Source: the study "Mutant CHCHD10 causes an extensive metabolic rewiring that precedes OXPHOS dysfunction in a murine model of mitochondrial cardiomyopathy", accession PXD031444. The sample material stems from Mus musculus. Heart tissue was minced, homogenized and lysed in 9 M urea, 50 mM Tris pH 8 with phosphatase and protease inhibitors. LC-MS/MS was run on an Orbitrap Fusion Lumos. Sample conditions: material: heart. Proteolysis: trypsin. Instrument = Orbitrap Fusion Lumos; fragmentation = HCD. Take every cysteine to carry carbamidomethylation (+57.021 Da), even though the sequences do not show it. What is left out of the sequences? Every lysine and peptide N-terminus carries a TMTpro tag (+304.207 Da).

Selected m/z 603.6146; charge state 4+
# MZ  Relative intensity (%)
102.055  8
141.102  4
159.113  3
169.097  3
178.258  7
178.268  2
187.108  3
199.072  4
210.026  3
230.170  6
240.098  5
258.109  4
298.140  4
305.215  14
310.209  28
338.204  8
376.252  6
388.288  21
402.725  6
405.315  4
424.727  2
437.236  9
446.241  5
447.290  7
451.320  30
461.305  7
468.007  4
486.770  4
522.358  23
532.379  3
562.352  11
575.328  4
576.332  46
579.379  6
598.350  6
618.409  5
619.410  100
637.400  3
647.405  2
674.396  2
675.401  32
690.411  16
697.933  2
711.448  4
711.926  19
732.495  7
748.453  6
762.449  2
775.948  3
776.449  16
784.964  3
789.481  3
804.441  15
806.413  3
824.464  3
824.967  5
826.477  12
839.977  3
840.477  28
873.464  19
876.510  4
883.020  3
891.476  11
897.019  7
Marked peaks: 619.410 [y3], 576.332 [b3], 675.401 [b4], 451.320 [y1], 840.477 [b10²⁺], 310.209 [y3²⁺], 522.358 [y2], 873.464 [b6-H2O], 711.926 [b8²⁺], 690.411 [int KEQ], 776.449 [b9²⁺], 804.441 [b5], 305.215 [cleaved tag], 891.476 [b6], 562.352 [int KE], 102.055 [imm(E)], 447.290 [b2], 897.019 [b11²⁺], 732.495 [y4], 376.252 [b1], 748.453 [int ESVK], 240.098 [int EQ-H2O], 141.102 [int PA-CO], 711.448 [y7²⁺], 258.109 [int EQ], 532.379 [int VK], 169.097 [int PA], 159.113 [int SV-CO], 187.108 [int SV], 789.481 [int VKEQ], 647.405 [a4]
Rank 1: AAEVESVKEQLPAK
Estimated confidence: 99%
Molecular formula: C89[13C]21H186N20[15N]6O32
Calculated mass: 2410.4253 Da
Mass error: +1.6 ppm
Intensity explained: 74%
Bond coverage: 13 of 13
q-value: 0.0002
Protein: Microtubule-associated protein 4 (Map4, P27546)
Position in protein: 226-239
Taxon: Mus musculus
Residues the ladder does not order: none